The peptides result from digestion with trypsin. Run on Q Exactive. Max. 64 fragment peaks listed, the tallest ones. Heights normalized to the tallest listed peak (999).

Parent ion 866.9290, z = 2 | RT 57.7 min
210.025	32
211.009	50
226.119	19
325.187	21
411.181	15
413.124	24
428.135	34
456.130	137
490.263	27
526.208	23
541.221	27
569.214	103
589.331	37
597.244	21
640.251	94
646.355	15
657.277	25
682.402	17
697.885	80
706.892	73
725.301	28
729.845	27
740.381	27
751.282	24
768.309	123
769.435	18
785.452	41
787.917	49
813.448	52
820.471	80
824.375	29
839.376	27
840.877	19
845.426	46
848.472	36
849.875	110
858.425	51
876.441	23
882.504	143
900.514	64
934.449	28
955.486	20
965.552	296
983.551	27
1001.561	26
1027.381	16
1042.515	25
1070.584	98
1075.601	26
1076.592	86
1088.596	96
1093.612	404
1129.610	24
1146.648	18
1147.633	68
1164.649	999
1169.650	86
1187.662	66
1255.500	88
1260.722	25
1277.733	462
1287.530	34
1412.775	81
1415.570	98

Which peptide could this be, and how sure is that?
[Carbamyl]-DC[Carbamidomethyl]HLAQVPSHTVVAR
How sure: 85%
Also possible: none close

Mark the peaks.
682.402 y6, 769.435 y7, 965.552 y9, 1093.612 y10, 1164.649 y11, 1277.733 y12, 787.917 y14++, 456.130 b3, 569.214 b4, 640.251 b5, 768.309 b6, 848.472 y8-H2O, 1075.601 y10-H2O, 1076.592 y10-NH3, 1146.648 y11-H2O, 751.282 b6-NH3, 428.135 a3, 541.221 a4, 858.425 parent-NH3++, 325.187 int. QVP, 411.181 int. C[Carbamidomethyl]HL

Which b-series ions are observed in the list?
b3, b4, b5 and b6.

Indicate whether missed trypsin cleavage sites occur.
None present.

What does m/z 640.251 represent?
It is b5 at m/z 640.251: the first 5 residues (DCHLA), charge 1+.

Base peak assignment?
It is y11 at m/z 1164.649: the last 11 residues (AQVPSHTVVAR), charge 1+.